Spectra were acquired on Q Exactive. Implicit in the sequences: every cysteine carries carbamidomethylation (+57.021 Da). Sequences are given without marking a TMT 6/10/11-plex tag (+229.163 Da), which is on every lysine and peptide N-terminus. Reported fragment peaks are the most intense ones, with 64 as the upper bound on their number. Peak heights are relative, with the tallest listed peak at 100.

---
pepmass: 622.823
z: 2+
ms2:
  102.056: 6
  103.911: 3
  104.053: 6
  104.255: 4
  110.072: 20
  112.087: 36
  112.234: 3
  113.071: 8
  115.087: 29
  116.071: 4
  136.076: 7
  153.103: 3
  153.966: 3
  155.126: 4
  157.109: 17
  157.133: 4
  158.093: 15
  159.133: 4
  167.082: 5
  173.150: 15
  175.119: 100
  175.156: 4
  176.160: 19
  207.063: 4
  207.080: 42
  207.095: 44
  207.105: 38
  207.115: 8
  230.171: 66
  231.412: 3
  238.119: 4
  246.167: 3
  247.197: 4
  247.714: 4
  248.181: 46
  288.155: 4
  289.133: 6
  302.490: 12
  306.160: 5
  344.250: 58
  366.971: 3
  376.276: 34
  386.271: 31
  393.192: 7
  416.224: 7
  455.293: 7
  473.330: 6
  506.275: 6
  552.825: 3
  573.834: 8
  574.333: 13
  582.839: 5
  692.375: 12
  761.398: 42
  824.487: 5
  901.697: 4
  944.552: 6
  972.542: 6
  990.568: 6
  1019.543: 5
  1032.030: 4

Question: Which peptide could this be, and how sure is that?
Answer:
* RS[Phospho]VSLSMR (90%)
* RSVS[Phospho]LSMR (5%)

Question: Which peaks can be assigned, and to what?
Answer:
| m/z | ion |
|---|---|
| 175.119 | y1+ |
| 306.160 | y2+ |
| 393.192 | y3+ |
| 506.275 | y4+ |
| 692.375 | y6+ |
| 386.271 | b1+ |
| 157.109 | y1-H2O+ |
| 158.093 | y1-NH3+ |
| 289.133 | y2-NH3+ |
| 288.155 | y5-H2O++ |
| 761.398 | y7-H3PO4+ |
| 455.293 | b2-H3PO4+ |
| 972.542 | b7-H3PO4+ |
| 573.834 | precursor-H3PO4++ |
| 104.053 | imm M |
| 112.087 | imm R-NH3 |
| 230.171 | intact tag |

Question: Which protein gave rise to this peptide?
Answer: BCL2/adenovirus E1B 19 kDa protein-interacting protein 3-like (BNIP3L, O60238), residues 163 to 170.